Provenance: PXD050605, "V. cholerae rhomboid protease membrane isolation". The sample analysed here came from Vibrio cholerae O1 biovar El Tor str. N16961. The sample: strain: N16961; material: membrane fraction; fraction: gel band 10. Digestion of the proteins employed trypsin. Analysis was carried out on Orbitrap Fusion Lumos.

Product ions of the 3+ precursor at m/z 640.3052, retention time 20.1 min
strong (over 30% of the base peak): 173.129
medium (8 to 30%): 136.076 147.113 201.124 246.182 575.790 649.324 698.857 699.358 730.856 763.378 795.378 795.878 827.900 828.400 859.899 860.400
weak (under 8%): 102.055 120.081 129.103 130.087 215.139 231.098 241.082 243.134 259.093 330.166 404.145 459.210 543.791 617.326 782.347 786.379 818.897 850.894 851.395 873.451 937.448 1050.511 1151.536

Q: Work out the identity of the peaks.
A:
102.055: imm E
120.081: imm F
129.103: y1-H2O
130.087: y1-NH3
136.076: imm Y
147.113: y1
173.129: y3++
201.124: b2
215.139: int(LE-CO)
231.098: int(EE-CO)
241.082: int(EE-H2O)
243.134: int(LE)
246.182: y2
259.093: int(EE)
330.166: b3
459.210: b4
543.791: y10-CH4SO++
575.790: y10++
617.326: y11-CH4SO++
649.324: y11++
698.857: y12-CH4SO++
699.358: y12-CH4SO++ iso1
730.856: y12++
763.378: y13-CH4SO++
786.379: y13-H2O++
795.378: y13++
795.878: y13++ iso1
827.900: y14-CH4SO++
828.400: y14-CH4SO++ iso1
850.894: y14-H2O++
851.395: y14-H2O++ iso1
859.899: y14++
860.400: y14++ iso1
873.451: y8-CH4SO
937.448: y8

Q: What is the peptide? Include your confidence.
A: SLEEYFGRPTSC(+57.02)M(+15.99)VVK
Certainty: near certain
Close rivals: nothing close

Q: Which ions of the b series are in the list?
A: b2, b3 and b4.